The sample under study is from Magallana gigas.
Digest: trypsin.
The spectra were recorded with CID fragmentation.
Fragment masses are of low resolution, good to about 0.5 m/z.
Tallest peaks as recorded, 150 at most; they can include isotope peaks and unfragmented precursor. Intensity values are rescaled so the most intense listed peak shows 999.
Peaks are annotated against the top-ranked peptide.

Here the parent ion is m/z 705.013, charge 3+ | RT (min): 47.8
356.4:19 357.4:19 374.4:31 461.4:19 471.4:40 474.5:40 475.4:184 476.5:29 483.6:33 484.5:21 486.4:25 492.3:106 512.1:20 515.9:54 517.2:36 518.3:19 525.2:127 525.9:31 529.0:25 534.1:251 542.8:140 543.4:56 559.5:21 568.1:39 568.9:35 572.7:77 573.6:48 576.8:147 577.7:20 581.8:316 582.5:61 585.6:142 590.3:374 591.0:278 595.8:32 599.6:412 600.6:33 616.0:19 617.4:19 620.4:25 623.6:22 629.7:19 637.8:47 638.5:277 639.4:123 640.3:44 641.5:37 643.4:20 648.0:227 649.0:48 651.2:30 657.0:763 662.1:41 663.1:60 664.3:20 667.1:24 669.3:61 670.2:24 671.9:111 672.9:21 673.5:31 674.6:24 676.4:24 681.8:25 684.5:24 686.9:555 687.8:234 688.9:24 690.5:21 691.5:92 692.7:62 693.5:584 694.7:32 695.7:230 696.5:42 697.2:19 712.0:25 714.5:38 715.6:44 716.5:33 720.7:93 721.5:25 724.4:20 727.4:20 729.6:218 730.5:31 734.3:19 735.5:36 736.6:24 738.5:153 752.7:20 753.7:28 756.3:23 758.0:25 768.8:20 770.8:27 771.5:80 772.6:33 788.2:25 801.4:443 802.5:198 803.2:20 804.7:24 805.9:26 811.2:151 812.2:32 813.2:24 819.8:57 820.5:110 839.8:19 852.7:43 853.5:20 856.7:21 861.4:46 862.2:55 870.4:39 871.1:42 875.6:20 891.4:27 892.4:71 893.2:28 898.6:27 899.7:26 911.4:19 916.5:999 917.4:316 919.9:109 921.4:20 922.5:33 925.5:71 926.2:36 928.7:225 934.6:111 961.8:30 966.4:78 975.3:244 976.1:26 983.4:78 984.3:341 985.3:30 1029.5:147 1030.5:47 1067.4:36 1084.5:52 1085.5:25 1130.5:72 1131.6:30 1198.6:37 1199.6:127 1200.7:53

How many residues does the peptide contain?
A total of 19 residues.

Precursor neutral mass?
2112.017 Da, i.e. (m/z − 1.00728) × 3.

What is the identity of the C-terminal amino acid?
Lysine, K.

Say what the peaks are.
- 374.4: y3
- 471.4: b5
- 475.4: y4
- 476.5: y4 13C
- 492.3: b10 2+
- 542.8: b11 2+
- 590.3: b12-H2O 2+
- 599.6: b12 2+
- 638.5: y5
- 639.4: y5 13C
- 648.0: b13-H2O 2+
- 657.0: b13 2+
- 671.9: y11 2+
- 691.5: y12-H2O 2+
- 714.5: b7
- 729.6: b14-H2O 2+
- 738.5: b14 2+
- 771.5: b8
- 772.6: b8 13C
- 801.4: y6
- 802.5: y6 13C
- 916.5: y7
- 917.4: y7 13C
- 928.7: y16 2+
- 934.6: b17 2+
- 983.4: b10
- 984.3: b18 2+
- 1029.5: y8
- 1030.5: y8 13C
- 1084.5: b11
- 1085.5: b11 13C
- 1130.5: y9
- 1131.6: y9 13C

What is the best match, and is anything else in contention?
1) SGLGRENGPDTLDYYTQVK 99%

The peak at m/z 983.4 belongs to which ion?
You are looking at b10 at m/z 983.4, which corresponds to the first 10 residues (SGLGRENGPD), charge 1+.

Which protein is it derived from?
Aldehyde dehydrogenase domain-containing protein (A0A8W8MEV5), residues 509 to 527 (other genes whose proteins hold it: 2).

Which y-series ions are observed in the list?
y3, y4, y5, y6, y7, y8, y9, y11 and y16.

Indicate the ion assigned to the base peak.
m/z 916.5 corresponds to y7, i.e. the last 7 residues (DYYTQVK), charge 1+.